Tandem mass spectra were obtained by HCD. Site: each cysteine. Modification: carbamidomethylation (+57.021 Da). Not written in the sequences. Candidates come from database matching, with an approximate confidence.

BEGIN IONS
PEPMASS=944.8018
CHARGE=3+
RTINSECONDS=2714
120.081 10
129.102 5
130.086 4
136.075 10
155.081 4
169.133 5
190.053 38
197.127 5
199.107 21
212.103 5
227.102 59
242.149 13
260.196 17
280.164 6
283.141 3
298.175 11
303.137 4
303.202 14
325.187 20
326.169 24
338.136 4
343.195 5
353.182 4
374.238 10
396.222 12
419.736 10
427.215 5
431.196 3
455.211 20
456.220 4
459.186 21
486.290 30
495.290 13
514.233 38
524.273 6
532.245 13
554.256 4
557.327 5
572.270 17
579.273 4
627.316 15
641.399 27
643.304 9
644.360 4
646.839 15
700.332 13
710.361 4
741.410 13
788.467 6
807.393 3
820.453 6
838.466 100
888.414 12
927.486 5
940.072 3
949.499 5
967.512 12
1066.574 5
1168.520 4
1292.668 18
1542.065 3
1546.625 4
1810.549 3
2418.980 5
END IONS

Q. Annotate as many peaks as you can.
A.
- 260.196: y2 +LK
- 486.290: y4 +PE
- 557.327: y5 +A
- 644.360: y6 +S
- 741.410: y7 +P
- 838.466: y8 +P
- 419.736: y8²⁺
- 967.512: y9 +E
- 1066.574: y10 +V
- 1292.668: y12 +PE
- 646.839: y12²⁺
- 190.053: b1 +(+42.01)-M(+15.99)
- 303.137: b2 +L
- 431.196: b3 +Q
- 532.245: b4 +T
- 888.414: b7 +LNE
- 129.102: y1-H2O
- 130.086: y1-NH3
- 820.453: y8-H2O
- 949.499: y9-H2O
- 514.233: b4-H2O
- 627.316: b5-H2O
- 169.133: internal-PV-CO
- 197.127: internal-PV
- 199.107: internal-TP
- 227.102: internal-EP
- 242.149: internal-LQ
- 280.164: internal-PVT-H2O
- 298.175: internal-PVT
- 325.187: internal-LQT-H2O
- 326.169: internal-EPV
- 343.195: internal-LQT
- 353.182: internal-PPSA
- 427.215: internal-EPVT
- 455.211: internal-EEPV
- 524.273: internal-PVTPE
- 579.273: internal-PPSAPE

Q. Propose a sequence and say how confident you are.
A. (+42.01)-M(+15.99)LQTLNEEPVTPEPEVEPPSAPELK
Certainty: firm, 99%

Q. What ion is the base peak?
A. The peak at m/z 838.466 is assigned to y8, which represents the last 8 residues (PPSAPELK), charge 1+.

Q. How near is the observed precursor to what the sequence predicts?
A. theoretical_mz=944.8002; error=+1.7 ppm.

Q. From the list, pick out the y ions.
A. y2, y4, y5, y6, y7, y8, y9, y10 and y12.

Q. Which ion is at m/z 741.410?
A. It is y7 at m/z 741.410: the last 7 residues (PSAPELK), charge 1+.